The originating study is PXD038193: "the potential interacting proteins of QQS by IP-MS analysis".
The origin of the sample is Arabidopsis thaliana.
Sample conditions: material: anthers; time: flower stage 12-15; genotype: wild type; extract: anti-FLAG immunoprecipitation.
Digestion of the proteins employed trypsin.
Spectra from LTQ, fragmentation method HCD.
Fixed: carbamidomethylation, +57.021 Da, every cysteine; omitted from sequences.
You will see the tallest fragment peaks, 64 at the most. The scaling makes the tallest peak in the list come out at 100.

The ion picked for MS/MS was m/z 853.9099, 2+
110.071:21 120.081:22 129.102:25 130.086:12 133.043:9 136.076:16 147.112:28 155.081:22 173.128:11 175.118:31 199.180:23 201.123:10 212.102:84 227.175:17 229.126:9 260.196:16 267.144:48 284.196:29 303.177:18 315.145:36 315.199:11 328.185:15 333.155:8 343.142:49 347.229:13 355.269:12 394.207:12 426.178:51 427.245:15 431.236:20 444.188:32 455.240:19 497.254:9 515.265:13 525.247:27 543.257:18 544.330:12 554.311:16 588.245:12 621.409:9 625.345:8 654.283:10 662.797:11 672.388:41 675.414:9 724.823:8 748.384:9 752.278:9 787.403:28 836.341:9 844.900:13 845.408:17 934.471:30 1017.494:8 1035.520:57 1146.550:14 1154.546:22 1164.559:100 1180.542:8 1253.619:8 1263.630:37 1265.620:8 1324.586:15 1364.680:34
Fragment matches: immonium F 120.081, b2 155.081, internal TV-CO 173.128, y1 175.118, internal TV 201.123, b3 212.102, y2 303.177, a4 315.145, b4 343.142, b5-H2O 426.178, y3 431.236, b5 444.188, a6 515.265, b6-H2O 525.247, b6 543.257, y6 787.403, precursor-H2O^2+ 844.900, precursor-H2O^2+ isotope 845.408, y7 934.471, y8 1035.520, y9-H2O 1146.550, y9 1164.559, y10 1263.630, y11 1364.680
Putative peptide: PGGMTVETFDQLQQR
Match confidence: 0.99
Monoisotopic mass: 1705.8094 Da | Precursor mass error: -2.4 ppm | Backbone bonds with an ion: 11 of 14 | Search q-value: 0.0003 | Protein's organism: Arabidopsis thaliana | Residues whose order the peaks leave open: P1-G2, D10-L12